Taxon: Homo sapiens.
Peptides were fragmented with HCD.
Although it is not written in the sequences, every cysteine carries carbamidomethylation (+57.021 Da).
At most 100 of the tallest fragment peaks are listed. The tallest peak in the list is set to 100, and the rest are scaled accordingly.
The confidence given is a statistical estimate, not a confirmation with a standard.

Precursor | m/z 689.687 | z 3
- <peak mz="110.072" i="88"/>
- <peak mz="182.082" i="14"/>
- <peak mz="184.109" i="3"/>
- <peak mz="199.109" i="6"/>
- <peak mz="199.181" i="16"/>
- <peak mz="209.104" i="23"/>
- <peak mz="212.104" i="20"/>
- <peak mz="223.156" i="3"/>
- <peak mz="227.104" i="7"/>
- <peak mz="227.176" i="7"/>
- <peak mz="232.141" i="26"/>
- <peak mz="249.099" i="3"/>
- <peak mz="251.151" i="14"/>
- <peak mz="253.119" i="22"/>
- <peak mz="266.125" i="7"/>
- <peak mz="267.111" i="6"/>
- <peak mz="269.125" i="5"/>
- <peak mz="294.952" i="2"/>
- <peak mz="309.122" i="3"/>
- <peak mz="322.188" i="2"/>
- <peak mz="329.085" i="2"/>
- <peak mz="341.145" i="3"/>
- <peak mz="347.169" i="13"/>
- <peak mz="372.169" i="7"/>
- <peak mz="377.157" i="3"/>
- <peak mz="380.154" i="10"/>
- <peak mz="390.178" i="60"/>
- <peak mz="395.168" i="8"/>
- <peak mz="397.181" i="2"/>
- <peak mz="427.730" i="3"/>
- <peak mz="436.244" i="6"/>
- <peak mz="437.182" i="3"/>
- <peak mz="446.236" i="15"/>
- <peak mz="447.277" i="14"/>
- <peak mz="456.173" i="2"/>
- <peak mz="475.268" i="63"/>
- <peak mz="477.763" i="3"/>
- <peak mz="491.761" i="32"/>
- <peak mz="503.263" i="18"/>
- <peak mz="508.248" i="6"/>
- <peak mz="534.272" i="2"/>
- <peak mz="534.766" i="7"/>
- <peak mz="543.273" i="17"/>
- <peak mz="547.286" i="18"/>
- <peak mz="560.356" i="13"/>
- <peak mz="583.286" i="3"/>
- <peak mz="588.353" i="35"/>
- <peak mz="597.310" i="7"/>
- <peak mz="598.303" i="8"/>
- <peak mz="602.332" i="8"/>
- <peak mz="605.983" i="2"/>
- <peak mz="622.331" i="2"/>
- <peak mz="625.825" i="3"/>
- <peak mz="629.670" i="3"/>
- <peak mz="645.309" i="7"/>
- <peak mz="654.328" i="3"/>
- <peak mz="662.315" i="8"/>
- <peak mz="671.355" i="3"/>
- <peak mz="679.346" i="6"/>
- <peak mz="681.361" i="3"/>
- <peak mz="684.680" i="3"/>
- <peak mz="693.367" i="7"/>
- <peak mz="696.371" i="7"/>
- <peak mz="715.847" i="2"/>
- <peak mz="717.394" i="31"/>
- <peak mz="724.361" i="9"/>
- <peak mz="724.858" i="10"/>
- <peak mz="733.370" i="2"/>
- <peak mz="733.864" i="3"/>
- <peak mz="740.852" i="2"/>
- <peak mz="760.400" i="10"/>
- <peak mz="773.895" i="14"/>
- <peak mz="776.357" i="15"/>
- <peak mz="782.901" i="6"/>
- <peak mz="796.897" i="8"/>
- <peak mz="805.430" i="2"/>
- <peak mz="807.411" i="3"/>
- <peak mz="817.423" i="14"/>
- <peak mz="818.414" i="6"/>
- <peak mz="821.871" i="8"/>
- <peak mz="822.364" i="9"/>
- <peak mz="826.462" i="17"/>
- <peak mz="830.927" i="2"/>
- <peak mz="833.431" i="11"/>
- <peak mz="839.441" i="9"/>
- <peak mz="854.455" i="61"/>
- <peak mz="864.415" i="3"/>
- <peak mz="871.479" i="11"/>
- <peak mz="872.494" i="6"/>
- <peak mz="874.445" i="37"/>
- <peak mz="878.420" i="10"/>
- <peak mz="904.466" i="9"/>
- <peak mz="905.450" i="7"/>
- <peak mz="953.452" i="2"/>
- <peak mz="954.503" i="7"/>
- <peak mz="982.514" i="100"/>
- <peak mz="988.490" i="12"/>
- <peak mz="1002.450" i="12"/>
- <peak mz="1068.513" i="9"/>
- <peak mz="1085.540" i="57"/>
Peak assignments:
* 110.072 = immonium H
* 182.082 = y1
* 184.109 = internal-PN-CO
* 199.181 = internal-LI-CO
* 209.104 = internal-HA
* 212.104 = internal-PN
* 223.156 = internal-IH-CO
* 227.176 = internal-LI
* 249.099 = internal-EH-H2O
* 251.151 = internal-IH
* 253.119 = y2
* 266.125 = internal-HQ
* 267.111 = internal-EH
* 269.125 = internal-PNG
* 322.188 = internal-IHA
* 372.169 = y3-H2O
* 377.157 = internal-EHQ-H2O
* 390.178 = y3
* 395.168 = internal-EHQ
* 427.730 = b7^2
* 475.268 = b4
* 491.761 = b8^2
* 503.263 = y4
* 534.272 = y11-H2O^2
* 534.766 = y11-NH3^2
* 543.273 = y11^2
* 560.356 = a5
* 588.353 = b5
* 597.310 = b10^2
* 598.303 = y12-H2O^2
* 602.332 = y5
* 625.825 = b11^2
* 654.328 = b12^2
* 671.355 = y6-H2O
* 717.394 = b6
* 724.361 = b14-H2O^2
* 724.858 = b14-NH3^2
* 733.370 = b14^2
* 760.400 = y7
* 773.895 = b15-H2O^2
* 782.901 = b15^2
* 796.897 = y15^2
* 817.423 = y8
* 826.462 = a7
* 830.927 = b16-NH3^2
* 839.441 = b16^2
* 854.455 = b7
* 874.445 = y9
* 982.514 = b8
* 988.490 = y10
* 1068.513 = y11-NH3
* 1085.540 = y11
Putative IDs:
1. (pyro)-QLIHIEHQPNGGASVIHAY, high
PTMs: cyclisation to pyroglutamate on the N-terminus | Intensity explained: 75% | Bonds covered: 14 of 18 | Observed mass: 2066.039 Da